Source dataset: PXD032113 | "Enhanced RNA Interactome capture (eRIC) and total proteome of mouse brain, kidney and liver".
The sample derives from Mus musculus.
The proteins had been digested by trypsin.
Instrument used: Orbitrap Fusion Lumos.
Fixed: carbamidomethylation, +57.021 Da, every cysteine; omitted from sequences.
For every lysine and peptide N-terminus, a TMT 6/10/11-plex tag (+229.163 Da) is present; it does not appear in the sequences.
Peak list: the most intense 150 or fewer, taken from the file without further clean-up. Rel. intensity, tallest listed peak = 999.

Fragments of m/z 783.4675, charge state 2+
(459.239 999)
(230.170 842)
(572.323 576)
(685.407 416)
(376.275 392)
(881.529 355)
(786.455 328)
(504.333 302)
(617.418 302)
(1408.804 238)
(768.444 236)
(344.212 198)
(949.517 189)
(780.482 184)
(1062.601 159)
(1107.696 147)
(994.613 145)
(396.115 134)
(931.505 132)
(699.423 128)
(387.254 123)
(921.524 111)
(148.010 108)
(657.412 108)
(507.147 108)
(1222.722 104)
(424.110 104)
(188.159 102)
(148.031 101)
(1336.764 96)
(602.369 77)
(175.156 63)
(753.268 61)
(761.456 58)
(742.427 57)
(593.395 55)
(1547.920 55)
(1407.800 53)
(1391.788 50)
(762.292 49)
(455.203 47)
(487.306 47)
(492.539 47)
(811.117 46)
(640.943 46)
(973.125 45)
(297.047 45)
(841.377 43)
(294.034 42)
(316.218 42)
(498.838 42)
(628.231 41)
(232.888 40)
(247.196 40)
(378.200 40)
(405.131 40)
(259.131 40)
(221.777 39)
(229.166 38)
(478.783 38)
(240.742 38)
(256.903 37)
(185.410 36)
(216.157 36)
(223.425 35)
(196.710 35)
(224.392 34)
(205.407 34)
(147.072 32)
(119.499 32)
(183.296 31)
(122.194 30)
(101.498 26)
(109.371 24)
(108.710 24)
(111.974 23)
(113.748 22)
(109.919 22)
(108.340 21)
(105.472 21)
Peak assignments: 376.275 (y(1)), 504.333 (y(2)), 617.418 (y(3)), 780.482 (y(4)), 881.529 (y(5)), 994.613 (y(6)), 1107.696 (y(7)), 1222.722 (y(8)), 344.212 (b(1)), 459.239 (b(2)), 572.323 (b(3)), 685.407 (b(4)), 786.455 (b(5)), 949.517 (b(6)), 1062.601 (b(7)), 487.306 (y(2)-NH3), 768.444 (b(5)-H2O), 931.505 (b(6)-H2O), 316.218 (a(1)), 657.412 (a(4)), 921.524 (a(6)), 378.200 (internal-ITY), 230.170 (whole tag)
Top hit: NDLITYLQK (99%)
Modifications: only the fixed ones; Calculated mass: 1564.9230 Da; Mass error: -1.7 ppm; Explained intensity: 67%; Backbone bonds with an ion: 8 of 8; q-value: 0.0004; Protein match: E3 ubiquitin-protein ligase HECTD1 (Hectd1, Q69ZR2); Observed mass: 1564.920 Da; Residues the ladder does not order: none